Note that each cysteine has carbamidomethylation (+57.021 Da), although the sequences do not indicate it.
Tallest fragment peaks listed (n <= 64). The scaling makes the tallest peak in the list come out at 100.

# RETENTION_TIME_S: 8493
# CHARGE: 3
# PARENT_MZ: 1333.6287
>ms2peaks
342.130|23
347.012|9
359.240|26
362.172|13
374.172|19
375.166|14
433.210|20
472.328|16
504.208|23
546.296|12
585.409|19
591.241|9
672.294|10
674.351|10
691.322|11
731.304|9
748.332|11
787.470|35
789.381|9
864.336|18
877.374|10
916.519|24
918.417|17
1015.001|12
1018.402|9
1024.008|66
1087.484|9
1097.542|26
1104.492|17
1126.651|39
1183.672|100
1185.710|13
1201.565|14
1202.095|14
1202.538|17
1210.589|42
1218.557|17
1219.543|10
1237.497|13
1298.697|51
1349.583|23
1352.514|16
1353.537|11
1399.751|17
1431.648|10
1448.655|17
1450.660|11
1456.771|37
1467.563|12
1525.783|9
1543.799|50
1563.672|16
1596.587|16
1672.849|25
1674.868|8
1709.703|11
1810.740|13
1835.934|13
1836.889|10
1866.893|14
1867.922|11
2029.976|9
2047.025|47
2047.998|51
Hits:
1) FVDAIQDEWNM(ox)VDPEFPNYESGTNGPLESDLLLAR with an M+1 precursor (very likely, 90%)
Monoisotopic mass: 3996.8364 Da; Matched intensity: 40%; Observed mass: 3997.864 Da (M+1 peak)
Fragment assignments:
- 342.13: internal DPE
- 359.24: y3
- 362.17: b3
- 374.17: internal PEF
- 375.17: internal PNY
- 433.21: b4
- 472.33: y4
- 504.21: internal PNYE
- 546.30: b5
- 585.41: y5
- 591.24: internal PNYES
- 674.35: b6
- 748.33: internal PEFPNY
- 787.47: y7
- 789.38: b7
- 916.52: y8
- 918.42: b8
- 1015.00: y19-17^2
- 1087.48: b9-17
- 1104.49: b9
- 1126.65: y10
- 1183.67: y11
- 1201.57: y22-17^2
- 1218.56: b10
- 1525.78: y15-17

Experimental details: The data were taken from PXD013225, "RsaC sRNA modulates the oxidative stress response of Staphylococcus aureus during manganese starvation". Material from Staphylococcus aureus was analysed. The sample: material: cytoplasmic proteins; method: label-free nanoLC-MS/MS. Digested with trypsin.